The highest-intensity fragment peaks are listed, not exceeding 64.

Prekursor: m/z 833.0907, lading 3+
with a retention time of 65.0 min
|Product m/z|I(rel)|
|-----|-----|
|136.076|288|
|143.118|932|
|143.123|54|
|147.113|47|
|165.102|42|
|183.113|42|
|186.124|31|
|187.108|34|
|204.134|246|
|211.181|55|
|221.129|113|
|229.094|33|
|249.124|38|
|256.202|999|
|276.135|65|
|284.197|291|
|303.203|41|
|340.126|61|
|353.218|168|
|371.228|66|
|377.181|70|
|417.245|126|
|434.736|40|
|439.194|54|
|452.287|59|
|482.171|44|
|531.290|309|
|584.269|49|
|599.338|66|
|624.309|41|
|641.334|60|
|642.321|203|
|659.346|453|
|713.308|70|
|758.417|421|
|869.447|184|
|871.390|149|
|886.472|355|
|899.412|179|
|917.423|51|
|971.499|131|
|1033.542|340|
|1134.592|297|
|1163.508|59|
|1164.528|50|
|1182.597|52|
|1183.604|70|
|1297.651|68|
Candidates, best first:
#1 [+57.0215]-ILSVEKEDAGTYTFQVQNNVGK | more likely than not, 70%
#2 something unlisted | less likely, 30%
Peak annotations: 147.11 y1, 204.13 y2, 303.20 y3, 417.25 y4, 531.29 y5, 659.35 y6, 758.42 y7, 886.47 y8, 1033.54 y9, 1134.59 y10, 1297.65 y11, 284.20 b2, 371.23 b3, 599.34 b5, 971.50 b8, 186.12 y2-H2O, 187.11 y2-NH3, 642.32 y6-NH3, 869.45 y8-NH3, 353.22 b3-H2O, 452.29 b4-H2O, 1182.60 b11-H2O, 143.12 a1, 256.20 a2, 221.13 int. TF-CO, 229.09 int. NN, 249.12 int. TF, 276.14 int. FQ, 377.18 int. TFQ, 136.08 imm. Y, 1183.60 b11-H2O iso1

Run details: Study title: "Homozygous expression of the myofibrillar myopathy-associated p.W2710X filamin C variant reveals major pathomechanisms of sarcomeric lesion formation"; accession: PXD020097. Sampled organism(s): Mus musculus. Conditions of this sample: material: soleus muscle fiber sarcoplasm, laser-microdissected; extract: tryptic digest. Proteolytic enzyme: trypsin. The mass spectrometer used for acquisition was Q Exactive.